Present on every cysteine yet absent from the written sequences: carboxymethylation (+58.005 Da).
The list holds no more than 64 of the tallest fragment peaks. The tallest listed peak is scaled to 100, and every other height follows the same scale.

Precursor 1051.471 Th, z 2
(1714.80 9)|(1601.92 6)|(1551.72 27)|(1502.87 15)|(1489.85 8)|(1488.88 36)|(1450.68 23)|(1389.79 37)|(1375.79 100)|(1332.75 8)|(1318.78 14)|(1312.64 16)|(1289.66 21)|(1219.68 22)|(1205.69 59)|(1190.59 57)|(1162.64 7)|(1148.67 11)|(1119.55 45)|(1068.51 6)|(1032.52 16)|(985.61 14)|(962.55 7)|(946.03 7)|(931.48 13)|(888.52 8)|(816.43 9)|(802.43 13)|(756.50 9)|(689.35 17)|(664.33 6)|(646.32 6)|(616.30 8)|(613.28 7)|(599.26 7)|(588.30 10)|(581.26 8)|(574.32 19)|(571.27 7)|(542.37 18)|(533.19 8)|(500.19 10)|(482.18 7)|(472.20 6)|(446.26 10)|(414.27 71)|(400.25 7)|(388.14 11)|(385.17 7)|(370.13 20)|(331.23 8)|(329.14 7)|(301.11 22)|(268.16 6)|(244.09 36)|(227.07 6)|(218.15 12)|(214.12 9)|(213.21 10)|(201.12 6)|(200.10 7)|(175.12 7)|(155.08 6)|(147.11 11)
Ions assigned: y1 = 147.11; y2 = 218.15; y3 = 331.23; y4 = 446.26; y5 = 574.32; y6 = 689.35; y7 = 802.43; y8 = 931.48; y9 = 1032.52; y10 = 1119.55; y11 = 1190.59; y12 = 1289.66; y13 = 1450.68; y14 = 1551.72; y15 = 1714.80; b2 = 244.09; b3 = 301.11; b4 = 388.14; y2-NH3 = 201.12; b2-NH3 = 227.07; b4-H2O = 370.13; b5-H2O = 533.19; int. LDQD = 472.20
Proposed sequence: DQGSYTCVASTELDQDLAK (good, 90%)
Monoisotopic mass: 2100.9157 Da

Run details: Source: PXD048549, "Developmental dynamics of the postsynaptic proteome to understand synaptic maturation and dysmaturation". Species listed for the study: Callithrix jacchus and Mus musculus. Recorded for this sample: health: normal; time: adult; extract: postsynaptic density fraction. The digesting enzyme was trypsin. The fragmentation method was HCD, and the measurements were made on Q Exactive HF-X.